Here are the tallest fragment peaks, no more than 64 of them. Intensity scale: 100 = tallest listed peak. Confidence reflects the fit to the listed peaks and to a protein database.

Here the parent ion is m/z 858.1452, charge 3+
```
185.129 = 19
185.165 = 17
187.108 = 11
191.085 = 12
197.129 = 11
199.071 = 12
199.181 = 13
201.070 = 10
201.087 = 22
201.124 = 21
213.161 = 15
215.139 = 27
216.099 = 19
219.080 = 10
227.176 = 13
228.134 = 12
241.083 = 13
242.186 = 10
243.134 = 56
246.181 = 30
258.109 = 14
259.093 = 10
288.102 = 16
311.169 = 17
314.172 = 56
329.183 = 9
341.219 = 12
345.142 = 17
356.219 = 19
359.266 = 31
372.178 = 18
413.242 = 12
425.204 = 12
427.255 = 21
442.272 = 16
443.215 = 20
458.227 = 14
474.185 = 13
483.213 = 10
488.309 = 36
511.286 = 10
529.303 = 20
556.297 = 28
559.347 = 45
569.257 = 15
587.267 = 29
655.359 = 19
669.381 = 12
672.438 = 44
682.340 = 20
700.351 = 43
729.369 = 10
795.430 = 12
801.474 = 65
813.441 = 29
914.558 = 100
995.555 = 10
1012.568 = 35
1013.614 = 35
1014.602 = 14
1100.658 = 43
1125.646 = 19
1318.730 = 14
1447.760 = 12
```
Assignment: LSQEELIKAIESMSVLELAELVK
Assignment confidence: 99%
Formula: C114H198N26O38S | Error: +2.2 ppm | Matched intensity: 79% | Backbone bonds with an ion: 16 of 22 | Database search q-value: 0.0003 | Source protein: Multifunctional fusion protein (rplJL, A0A0K2G9H7) | Residues: 186-208 | Stretches of unproven order: L1-S2, K8-A9, S12-M13, S14-V15, E17-L18, V22-K23
Assigned peaks: 246.181 y2 | 359.266 y3 | 488.309 y4 | 559.347 y5 | 801.474 y7 | 914.558 y8 | 1100.658 y10 | 1318.730 y12 | 1447.760 y13 | 201.124 b2 | 329.183 b3 | 458.227 b4 | 587.267 b5 | 700.351 b6 | 813.441 b7 | 1012.568 b9 | 1125.646 b10 | 311.169 b3-H2O | 569.257 b5-H2O | 682.340 b6-H2O | 795.430 b7-H2O | 185.129 int AI | 185.165 int VL-CO | 187.108 int SV | 191.085 int SM-CO | 199.181 int LI-CO | 201.070 int SM-H2O | 201.087 int AE | 213.161 int VL | 215.139 int EL-CO | 216.099 int SQ | 219.080 int SM | 227.176 int LI | 241.083 int EE-H2O | 242.186 int IK | 243.134 int EL | 258.109 int QE | 259.093 int EE | 314.172 int AIE | 345.142 int SQE | 356.219 int ELI | 372.178 int EEL | 413.242 int AELV | 427.255 int LELA | 443.215 int ELAE | 474.185 int SQEE

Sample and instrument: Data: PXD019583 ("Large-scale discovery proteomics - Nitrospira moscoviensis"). The material is from Nitrospira moscoviensis. Sample conditions: strain: M-1; genome: NZ_CP011801.1; material: cells; medium: NOB mineral salts medium with nitrite; setting: membrane bioreactor, steady state; extract: membrane protein fraction (DDM solubilised). The peptides result from digestion with trypsin. Mass spectrometer used: Q Exactive.